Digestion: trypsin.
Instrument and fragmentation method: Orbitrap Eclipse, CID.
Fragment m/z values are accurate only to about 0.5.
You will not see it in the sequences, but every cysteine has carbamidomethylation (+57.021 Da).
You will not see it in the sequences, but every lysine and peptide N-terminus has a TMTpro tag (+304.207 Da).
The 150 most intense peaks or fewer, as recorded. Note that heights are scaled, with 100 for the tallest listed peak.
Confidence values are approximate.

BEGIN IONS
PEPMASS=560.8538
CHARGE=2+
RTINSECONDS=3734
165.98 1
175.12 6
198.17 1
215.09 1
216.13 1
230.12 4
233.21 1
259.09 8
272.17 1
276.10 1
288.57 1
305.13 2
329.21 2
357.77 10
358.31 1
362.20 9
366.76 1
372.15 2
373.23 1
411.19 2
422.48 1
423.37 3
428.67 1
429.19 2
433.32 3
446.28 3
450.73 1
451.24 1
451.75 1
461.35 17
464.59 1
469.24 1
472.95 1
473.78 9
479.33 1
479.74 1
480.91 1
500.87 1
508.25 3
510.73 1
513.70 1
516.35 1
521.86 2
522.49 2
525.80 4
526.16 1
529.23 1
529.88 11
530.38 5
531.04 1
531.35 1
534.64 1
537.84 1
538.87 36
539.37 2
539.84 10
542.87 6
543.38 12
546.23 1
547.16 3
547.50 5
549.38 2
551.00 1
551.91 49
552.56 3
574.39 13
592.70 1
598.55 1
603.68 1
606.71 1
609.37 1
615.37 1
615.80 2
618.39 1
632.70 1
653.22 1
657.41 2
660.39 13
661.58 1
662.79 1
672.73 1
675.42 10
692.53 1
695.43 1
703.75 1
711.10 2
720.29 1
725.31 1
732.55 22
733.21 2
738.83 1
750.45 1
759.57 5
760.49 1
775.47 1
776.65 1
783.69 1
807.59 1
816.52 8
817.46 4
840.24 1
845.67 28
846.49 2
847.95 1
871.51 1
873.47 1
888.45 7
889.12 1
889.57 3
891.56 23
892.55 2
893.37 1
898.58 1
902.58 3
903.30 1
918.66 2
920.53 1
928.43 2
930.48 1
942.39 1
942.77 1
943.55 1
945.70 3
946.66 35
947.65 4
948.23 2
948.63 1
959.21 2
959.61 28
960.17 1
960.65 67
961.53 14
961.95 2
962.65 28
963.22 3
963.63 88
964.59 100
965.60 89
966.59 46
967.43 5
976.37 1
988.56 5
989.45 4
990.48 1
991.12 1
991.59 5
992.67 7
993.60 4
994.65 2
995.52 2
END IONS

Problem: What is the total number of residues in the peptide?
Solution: Length: 8 residues.

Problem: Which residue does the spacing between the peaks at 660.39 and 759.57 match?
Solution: The spacing comes out at 99.18. That corresponds to valine (V), residue mass 99.07.

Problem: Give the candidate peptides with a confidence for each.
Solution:
1. GVITGLTR (prob. 0.99)

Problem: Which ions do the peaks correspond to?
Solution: 175.12 (y1); 259.09 (y2-NH3); 362.20 (b1); 429.19 (y4-NH3); 433.32 (a2); 446.28 (y4); 461.35 (b2); 530.38 (y5-NH3); 551.91 (p-H2O^2+); 574.39 (b3); 660.39 (y6); 661.58 (y6 isotope); 675.42 (b4); 732.55 (b5); 759.57 (y7); 760.49 (y7 isotope); 845.67 (b6); 846.49 (b6 isotope); 946.66 (b7); 947.65 (b7 isotope)

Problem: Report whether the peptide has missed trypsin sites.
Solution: It has none.

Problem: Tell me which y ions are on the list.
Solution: y1, y4, y6 and y7.

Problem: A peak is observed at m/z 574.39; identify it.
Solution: Peak at m/z 574.39, assigned b3: the first 3 residues (GVI), charge 1+.